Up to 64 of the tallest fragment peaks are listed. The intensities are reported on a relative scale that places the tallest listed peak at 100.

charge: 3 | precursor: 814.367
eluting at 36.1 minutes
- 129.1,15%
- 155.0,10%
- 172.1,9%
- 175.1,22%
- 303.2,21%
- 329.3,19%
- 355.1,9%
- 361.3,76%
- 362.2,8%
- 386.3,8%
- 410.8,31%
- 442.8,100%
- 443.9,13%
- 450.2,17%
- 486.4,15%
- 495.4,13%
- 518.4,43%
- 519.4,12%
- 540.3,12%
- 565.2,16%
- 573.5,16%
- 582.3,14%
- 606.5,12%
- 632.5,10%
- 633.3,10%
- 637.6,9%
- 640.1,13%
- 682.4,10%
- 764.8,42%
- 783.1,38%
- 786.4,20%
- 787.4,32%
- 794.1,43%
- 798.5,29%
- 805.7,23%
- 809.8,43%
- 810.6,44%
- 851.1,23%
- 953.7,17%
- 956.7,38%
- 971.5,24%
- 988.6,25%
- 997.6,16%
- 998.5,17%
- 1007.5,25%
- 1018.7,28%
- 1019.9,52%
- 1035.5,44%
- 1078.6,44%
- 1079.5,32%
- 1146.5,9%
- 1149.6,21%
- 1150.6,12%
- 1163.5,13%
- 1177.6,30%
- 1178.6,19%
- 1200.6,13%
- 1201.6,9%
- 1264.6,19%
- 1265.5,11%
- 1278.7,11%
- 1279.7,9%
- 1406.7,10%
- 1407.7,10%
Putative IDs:
#1 EYRDLTTAGAVTQC[+47.9847]YRDM[+15.9949]GAR (probable)
Mods: trioxidation on C14 and oxidation on M18
Formula: C98H157N31O38S2
Theoretical neutral mass: 2440.0747 Da
Taxon: Homo sapiens
Annotation:
m/z 175.1: y1
m/z 303.2: y3
m/z 361.3: y6++
m/z 442.8: y7++
m/z 450.2: y4
m/z 518.4: y8++
m/z 565.2: y5
m/z 582.3: y9++
m/z 640.1: b12++
m/z 682.4: y11++
m/z 1007.5: b9
m/z 1035.5: y8
m/z 1078.6: b10
m/z 1079.5: b10 isotope
m/z 1146.5: y9-NH3
m/z 1163.5: y9
m/z 1177.6: b11
m/z 1178.6: b11 isotope
m/z 1264.6: y10
m/z 1265.5: y10 isotope
m/z 1278.7: b12
m/z 1279.7: b12 isotope
m/z 1406.7: b13
m/z 1407.7: b13 isotope

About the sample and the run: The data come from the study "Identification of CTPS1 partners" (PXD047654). Sample source (organism): Homo sapiens. Experimental condition: strain: HEK293T; material: cells; extract: GFP-Trap immunoprecipitate, on-bead tryptic digest. Proteins were proteolysed with trypsin. Measured on Orbitrap Fusion (HCD). Expect fragment mass errors of up to 0.5 m/z.